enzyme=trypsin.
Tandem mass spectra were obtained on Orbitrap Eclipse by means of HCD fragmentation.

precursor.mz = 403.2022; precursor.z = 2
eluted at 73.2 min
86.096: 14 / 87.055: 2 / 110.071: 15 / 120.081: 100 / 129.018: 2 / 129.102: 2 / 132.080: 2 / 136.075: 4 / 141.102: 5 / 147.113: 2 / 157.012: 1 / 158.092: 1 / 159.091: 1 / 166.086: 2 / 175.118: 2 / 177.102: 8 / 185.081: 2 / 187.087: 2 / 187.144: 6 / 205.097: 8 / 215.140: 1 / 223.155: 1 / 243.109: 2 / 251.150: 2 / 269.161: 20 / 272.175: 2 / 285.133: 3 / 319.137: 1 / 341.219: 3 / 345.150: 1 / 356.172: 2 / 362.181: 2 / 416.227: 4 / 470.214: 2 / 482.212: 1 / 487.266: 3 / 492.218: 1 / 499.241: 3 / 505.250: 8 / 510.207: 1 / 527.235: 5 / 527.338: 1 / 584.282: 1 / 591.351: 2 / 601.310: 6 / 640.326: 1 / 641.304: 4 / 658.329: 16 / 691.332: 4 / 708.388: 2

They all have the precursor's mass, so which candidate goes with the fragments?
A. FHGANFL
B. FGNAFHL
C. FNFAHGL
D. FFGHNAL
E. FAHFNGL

Answer: B
The b and y ion matches total 3 for A, 7 for B, 1 for C, 1 for D and 2 for E.

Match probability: 0.98
Peak labels: 120.08 -> F immonium; 269.16 -> y2; 658.33 -> y6; 110.07 -> H immonium; 86.10 -> L/I immonium; 205.10 -> b2; 177.10 -> a2; 601.31 -> y5; 416.23 -> y3; 641.30 -> y6-NH3; 487.27 -> y4; 285.13 -> internal-FH; 243.11 -> internal-GNA; 251.15 -> y2-H2O; 87.06 -> N immonium; 470.21 -> internal-NAFH; 356.17 -> internal-AFH; 187.09 -> b2-H2O; 319.14 -> b3; 584.28 -> y5-NH3